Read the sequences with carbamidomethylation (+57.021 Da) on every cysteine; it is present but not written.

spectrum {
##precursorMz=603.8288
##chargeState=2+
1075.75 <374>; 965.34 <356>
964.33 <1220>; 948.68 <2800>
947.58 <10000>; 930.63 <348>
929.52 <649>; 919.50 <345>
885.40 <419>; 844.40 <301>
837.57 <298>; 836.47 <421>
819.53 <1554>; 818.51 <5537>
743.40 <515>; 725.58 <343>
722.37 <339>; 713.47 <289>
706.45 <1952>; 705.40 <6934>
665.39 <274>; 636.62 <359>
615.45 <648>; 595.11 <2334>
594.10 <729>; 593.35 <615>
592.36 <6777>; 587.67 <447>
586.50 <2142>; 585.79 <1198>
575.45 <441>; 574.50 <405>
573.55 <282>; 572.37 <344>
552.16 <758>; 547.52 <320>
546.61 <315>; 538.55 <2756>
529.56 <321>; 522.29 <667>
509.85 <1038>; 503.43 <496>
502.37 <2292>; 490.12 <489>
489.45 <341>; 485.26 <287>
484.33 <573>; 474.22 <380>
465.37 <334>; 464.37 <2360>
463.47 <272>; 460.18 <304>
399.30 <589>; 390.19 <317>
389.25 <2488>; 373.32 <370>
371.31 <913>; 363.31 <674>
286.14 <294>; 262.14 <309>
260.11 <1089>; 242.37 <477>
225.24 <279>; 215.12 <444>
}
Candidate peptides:
- MKEILQTTSR, confident
Modified residues: none; Chemical formula: C50H91N15O17S; Calculated mass: 1205.6438 Da; Matched intensity: 74%; Backbone bonds with an ion: 8 of 9; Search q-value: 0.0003; Protein: DNA-directed RNA polymerase subunit (OsJ_05410, B9F2S6); Species: Oryza sativa; Neutral mass: 1205.643 Da; Residues the ladder does not order: S9-R10
Explained peaks: y2 (262.14); y3 (363.31); y4 (464.37); y5 (592.36); y6 (705.40); y7 (818.51); y8 (947.58); y9 (1075.75); y9++ (538.55); b2 (260.11); b3 (389.25); b4 (502.37); b5 (615.45); b6 (743.40); y8-H2O (929.52); b3-H2O (371.31); b4-H2O (484.33); parent-H2O++ (595.11); b3 isotope (390.19); y4 isotope (465.37); b4 isotope (503.43); y5 isotope (593.35); y6 isotope (706.45); y7 isotope (819.53); y8 isotope (948.68)

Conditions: The sample was sourced from Oryza sativa. The digestion used trypsin. Acquired on LTQ Orbitrap. Fragment m/z values are accurate only to about 0.5.